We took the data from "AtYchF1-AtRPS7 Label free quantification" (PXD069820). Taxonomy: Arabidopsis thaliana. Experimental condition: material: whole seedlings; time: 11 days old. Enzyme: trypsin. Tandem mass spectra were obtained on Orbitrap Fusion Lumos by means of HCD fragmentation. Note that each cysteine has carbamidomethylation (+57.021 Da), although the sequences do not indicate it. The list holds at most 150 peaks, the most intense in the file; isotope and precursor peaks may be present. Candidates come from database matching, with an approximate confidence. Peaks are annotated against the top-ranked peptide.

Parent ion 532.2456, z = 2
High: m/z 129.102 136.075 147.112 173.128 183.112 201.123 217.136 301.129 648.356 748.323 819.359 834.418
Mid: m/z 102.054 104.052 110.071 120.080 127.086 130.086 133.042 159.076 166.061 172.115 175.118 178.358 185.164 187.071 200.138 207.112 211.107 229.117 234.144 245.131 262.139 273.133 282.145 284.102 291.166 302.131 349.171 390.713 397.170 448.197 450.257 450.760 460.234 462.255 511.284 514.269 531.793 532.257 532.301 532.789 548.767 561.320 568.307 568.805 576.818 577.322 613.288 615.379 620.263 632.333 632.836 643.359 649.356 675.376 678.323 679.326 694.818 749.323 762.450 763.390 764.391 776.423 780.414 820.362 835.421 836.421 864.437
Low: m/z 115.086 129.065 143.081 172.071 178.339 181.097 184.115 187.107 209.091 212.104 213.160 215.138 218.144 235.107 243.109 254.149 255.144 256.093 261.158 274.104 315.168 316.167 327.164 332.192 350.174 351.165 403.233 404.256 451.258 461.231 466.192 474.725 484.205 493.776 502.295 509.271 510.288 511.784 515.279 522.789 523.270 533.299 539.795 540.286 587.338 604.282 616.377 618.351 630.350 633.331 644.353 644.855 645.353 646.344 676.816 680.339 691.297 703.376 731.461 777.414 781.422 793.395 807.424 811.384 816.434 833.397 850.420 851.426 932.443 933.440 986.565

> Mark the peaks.
y1 (175.118), y4 (460.234), y5 (620.263), y6 (691.297), y7 (748.323), y8 (819.359), y9 (932.443), b2 (245.131), b3 (316.167), a2 (217.136), immonium M (104.052), immonium C(cam) (133.042), y7 iso1 (749.323), y8 iso1 (820.362), y9 iso1 (933.440)

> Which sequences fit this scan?
MLAGACPMGR 0.99
Likely also present: EVADSVLSDK/2 at m/z 531.77, with y1 (147.112), b2 (229.117), y2 (262.139), y3 (349.171), y4 (462.255), y5 (561.320), y6 (648.356), y8 (834.418)